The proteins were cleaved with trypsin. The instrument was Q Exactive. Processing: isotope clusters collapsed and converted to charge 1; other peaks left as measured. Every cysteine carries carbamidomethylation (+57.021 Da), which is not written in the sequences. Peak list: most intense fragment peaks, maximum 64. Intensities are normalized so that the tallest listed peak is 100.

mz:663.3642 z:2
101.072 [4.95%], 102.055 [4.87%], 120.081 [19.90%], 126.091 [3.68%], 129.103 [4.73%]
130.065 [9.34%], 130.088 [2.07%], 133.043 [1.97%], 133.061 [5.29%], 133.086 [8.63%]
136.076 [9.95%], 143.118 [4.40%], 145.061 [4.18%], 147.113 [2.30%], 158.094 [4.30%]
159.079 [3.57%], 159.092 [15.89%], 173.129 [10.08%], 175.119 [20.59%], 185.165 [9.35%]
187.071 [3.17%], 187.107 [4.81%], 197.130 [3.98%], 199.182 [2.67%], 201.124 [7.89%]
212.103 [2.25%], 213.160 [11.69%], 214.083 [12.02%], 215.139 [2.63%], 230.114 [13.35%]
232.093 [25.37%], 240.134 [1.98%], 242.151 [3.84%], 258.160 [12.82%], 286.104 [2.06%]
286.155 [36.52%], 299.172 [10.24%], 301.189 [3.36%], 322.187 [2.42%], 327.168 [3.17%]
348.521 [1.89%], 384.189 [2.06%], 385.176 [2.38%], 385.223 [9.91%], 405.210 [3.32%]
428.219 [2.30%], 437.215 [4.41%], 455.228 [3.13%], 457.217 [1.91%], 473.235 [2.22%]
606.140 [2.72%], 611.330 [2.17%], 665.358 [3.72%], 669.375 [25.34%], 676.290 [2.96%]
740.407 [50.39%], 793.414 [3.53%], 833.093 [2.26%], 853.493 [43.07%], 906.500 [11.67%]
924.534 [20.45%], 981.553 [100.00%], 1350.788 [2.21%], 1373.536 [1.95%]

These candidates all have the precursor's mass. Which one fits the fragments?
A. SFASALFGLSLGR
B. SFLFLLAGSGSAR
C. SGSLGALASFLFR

Answer: C (SGSLGALASFLFR).

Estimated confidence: 0.99
Peak assignments:
m/z 981.553: y9
m/z 740.407: y6
m/z 853.493: y7
m/z 232.093: b3
m/z 669.375: y5
m/z 175.119: y1
m/z 924.534: y8
m/z 120.081: immonium F
m/z 214.083: b3-H2O
m/z 173.129: int SL-CO
m/z 201.124: int SL
m/z 158.094: y1-NH3
m/z 145.061: b2
m/z 242.151: int LGA
m/z 327.168: b4-H2O
m/z 455.228: b6-H2O
m/z 322.187: y2
m/z 473.235: b6
m/z 611.330: y12-NH3++
m/z 384.189: b5-H2O